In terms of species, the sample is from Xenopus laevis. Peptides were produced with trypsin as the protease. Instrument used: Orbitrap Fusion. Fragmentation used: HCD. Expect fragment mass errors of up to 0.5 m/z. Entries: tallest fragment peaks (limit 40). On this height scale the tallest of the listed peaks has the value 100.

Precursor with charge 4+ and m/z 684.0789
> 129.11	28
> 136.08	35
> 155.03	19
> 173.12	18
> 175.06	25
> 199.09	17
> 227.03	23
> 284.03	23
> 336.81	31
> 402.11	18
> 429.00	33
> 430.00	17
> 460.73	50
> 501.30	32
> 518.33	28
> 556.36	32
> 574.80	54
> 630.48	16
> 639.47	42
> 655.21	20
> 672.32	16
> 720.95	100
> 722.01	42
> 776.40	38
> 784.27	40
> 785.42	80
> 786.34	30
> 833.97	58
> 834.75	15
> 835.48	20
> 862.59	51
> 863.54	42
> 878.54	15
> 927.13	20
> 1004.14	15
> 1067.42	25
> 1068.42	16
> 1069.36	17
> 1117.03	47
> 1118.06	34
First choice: VTYHPEGPEGPEYEIDFTPPFRR
Assignment confidence: 99%
Alternatives: -
Formula: C126H177N31O38
Precursor mass error: -0.2 ppm
Stretches of unproven order: V1-H4, P5-E6, I15-D16, F17-T18, P19-R22
Annotated peaks: 720.95 -> y11++, 785.42 -> y12++, 833.97 -> y13++, 574.80 -> y9++, 862.59 -> y14++, 460.73 -> y7++, 1117.03 -> y19++, 639.47 -> y10++, 784.27 -> b7, 136.08 -> imm. Y, 556.36 -> y13+++, 501.30 -> b4, 336.81 -> y5++, 175.06 -> y1, 1067.42 -> b10, 927.13 -> y15++, 655.21 -> y5-NH3, 173.12 -> a2, 672.32 -> y5, 1004.14 -> y17++